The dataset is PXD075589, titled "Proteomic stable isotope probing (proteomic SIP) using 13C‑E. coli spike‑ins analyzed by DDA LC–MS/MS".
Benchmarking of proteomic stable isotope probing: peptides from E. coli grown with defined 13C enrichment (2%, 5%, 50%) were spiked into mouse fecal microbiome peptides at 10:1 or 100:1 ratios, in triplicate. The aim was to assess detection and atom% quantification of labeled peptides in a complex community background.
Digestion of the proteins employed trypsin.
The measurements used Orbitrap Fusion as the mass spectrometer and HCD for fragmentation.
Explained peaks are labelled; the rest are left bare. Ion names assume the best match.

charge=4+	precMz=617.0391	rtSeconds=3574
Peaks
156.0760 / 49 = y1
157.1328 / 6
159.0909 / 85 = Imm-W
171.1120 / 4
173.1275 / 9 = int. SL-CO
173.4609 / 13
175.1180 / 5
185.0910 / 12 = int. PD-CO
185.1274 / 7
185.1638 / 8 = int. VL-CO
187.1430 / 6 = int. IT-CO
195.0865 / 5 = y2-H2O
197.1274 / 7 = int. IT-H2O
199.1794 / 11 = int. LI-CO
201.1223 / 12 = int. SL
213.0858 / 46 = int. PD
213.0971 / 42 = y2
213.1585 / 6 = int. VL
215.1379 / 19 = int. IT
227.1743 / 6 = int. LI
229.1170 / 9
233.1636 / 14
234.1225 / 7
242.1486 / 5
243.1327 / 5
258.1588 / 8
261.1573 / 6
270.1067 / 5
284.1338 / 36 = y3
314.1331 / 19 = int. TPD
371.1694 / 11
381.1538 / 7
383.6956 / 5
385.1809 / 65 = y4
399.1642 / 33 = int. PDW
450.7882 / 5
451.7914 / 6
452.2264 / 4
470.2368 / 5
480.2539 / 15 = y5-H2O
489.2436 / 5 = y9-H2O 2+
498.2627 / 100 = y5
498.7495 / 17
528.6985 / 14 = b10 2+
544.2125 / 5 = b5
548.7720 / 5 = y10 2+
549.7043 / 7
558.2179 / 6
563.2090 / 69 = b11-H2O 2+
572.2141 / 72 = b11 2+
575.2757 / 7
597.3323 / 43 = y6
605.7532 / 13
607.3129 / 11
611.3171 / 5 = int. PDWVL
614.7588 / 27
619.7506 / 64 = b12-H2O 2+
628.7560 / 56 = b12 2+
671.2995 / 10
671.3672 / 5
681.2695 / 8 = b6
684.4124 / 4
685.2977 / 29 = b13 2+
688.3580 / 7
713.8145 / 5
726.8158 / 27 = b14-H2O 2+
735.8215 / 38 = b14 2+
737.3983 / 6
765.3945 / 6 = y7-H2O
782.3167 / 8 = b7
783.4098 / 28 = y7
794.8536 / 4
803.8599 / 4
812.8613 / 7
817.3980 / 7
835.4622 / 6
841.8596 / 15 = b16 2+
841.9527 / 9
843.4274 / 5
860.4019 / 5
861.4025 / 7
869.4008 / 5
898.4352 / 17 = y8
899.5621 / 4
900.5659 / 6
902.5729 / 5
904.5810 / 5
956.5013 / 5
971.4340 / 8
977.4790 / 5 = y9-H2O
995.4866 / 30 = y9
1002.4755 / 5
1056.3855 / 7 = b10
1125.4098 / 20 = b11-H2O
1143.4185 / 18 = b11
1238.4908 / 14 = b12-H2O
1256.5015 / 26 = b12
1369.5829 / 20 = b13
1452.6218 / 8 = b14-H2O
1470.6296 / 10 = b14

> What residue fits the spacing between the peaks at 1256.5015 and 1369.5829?
A gap of 113.0814 fits leucine or isoleucine (L/I), residue mass 113.0841.

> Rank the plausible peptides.
DGSFHHTC[Carbamidomethyl]GGSLITPDWVLTAGH
Match probability: 99%

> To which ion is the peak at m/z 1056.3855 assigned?
The annotation at m/z 1056.3855 is b10, which stands for the first 10 residues (DGSFHHTCGG), charge 1+.